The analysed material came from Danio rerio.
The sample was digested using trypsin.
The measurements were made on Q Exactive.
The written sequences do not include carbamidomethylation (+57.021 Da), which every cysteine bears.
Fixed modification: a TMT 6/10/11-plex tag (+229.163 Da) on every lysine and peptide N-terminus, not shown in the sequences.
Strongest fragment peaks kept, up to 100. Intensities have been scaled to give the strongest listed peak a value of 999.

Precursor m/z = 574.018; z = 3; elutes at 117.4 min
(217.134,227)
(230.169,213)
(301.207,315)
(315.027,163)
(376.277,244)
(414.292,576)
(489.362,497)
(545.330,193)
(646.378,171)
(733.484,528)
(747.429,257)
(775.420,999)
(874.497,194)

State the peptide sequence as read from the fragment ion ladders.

Precursor: m/z 574.018; charge: 3+; neutral mass: 1719.032 Da.

The y ladder begins at 19.018 (water plus a proton) and is read from the C-terminus:
y1 376.277: +357.259 = K(+229.16)
y2 489.362: +113.085 = L/I
y4 733.484: +244.122 = tentatively F + P, or L/I + M, order unknown
End of the y ladder to MH+: 986.56 = a gap, not read here

The b ladder begins at 1.007 (a proton) and is read from the N-terminus:
b1 301.207: +300.200 = A with the terminal +229.16
b2 414.292: +113.085 = L/I
b3 545.330: +131.038 = M
b4 646.378: +101.048 = T
b5 775.420: +129.042 = E
b6 874.497: +99.077 = V

Given the precursor mass, the b ion at 874.497 and the y ion at 733.484 break bonds that are 113.07 apart: L/I

These singly charged ions give only part of the sequence: ALMTEVL[gap 244.122]LK. L is written for L/I.

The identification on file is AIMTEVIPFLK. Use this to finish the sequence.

244.122 = PF (calculated 244.121)
Its calculated mass is 1719.041 Da, and the precursor gives 1719.032.

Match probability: 99%
Identified fragments: 230.169 [tag ion]; 301.207 [b1]; 376.277 [y1]; 414.292 [b2]; 489.362 [y2]; 545.330 [b3]; 646.378 [b4]; 733.484 [y4]; 747.429 [a5]; 775.420 [b5]; 874.497 [b6]